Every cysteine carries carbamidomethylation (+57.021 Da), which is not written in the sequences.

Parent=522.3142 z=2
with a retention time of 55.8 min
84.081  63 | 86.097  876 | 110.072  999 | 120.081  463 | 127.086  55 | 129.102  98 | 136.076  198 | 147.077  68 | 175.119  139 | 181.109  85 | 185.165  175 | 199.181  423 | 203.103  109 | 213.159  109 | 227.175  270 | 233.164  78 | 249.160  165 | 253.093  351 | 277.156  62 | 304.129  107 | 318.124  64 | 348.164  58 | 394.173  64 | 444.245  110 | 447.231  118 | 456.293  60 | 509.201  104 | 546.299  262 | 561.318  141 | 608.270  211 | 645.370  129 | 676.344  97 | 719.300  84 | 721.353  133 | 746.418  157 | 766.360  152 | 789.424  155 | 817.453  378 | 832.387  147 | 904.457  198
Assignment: LLATVVSGQR
Match probability: 99%
Also possible: none in contention
Molecular formula: C45H82N14O14
Calculated mass: 1042.6135 Da
Error: +0.3 ppm
Backbone bonds with an ion: 6 of 9
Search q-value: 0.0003
Identified fragments:
imm. L/I: 86.10
a2: 199.18
y8: 817.45
b2: 227.18
y5: 546.30
y7: 746.42
y1: 175.12
y6: 645.37
y4: 447.23
Probable second peptide in the scan: HDLDLICR, 2+, precursor 521.26. Ions: b2 253.09, y4 561.32, y5 676.34, y6 789.42, y7 904.46

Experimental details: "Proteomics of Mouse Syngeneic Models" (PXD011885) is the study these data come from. Source species: Mus musculus. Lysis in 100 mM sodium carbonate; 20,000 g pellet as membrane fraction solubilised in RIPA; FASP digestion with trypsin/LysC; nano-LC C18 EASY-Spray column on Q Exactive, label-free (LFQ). The sample: strain: EMT6; tumor type: breast cancer; extract: membrane-enriched fraction. Enzymatic digestion was performed using trypsin. Spectra from Q Exactive, fragmentation method HCD.